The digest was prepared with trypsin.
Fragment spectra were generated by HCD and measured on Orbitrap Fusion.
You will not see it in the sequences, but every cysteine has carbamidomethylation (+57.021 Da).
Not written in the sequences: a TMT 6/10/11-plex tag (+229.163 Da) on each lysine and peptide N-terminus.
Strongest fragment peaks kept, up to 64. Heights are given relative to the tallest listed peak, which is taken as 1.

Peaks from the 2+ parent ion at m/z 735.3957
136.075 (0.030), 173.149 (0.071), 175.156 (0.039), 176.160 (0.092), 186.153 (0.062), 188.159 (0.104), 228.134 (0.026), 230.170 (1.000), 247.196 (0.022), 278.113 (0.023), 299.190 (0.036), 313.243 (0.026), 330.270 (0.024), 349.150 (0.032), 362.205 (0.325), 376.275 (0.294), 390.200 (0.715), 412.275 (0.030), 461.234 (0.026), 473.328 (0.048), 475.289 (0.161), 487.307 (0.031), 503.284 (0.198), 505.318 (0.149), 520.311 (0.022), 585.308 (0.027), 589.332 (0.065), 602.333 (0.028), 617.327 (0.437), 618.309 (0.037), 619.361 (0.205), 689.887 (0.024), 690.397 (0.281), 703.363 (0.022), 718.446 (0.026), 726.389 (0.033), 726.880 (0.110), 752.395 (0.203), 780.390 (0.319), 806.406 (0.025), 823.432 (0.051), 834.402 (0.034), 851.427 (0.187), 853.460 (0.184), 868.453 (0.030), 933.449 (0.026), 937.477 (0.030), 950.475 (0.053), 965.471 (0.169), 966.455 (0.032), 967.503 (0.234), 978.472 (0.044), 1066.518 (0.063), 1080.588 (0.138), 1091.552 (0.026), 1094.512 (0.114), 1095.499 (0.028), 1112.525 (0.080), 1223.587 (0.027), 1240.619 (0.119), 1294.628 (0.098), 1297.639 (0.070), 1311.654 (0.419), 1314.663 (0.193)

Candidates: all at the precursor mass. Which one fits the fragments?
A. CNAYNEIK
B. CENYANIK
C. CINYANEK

The answer is C. Series b and y, matched ions: 4 for A, 4 for B and 14 for C.

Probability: 0.99
Assigned peaks: 376.275 y1; 505.318 y2; 619.361 y3; 690.397 y4; 853.460 y5; 967.503 y6; 1080.588 y7; 390.200 b1; 503.284 b2; 617.327 b3; 780.390 b4; 851.427 b5; 965.471 b6; 1094.512 b7; 487.307 y2-H2O; 602.333 y3-NH3; 950.475 y6-NH3; 834.402 b5-NH3; 362.205 a1; 475.289 a2; 589.332 a3; 752.395 a4; 823.432 a5; 937.477 a6; 1066.518 a7; 726.389 parent-H2O(2+); 726.880 parent-NH3(2+); 228.134 int. IN; 278.113 int. NY; 349.150 int. NYA; 136.075 immonium Y; 230.170 tag ion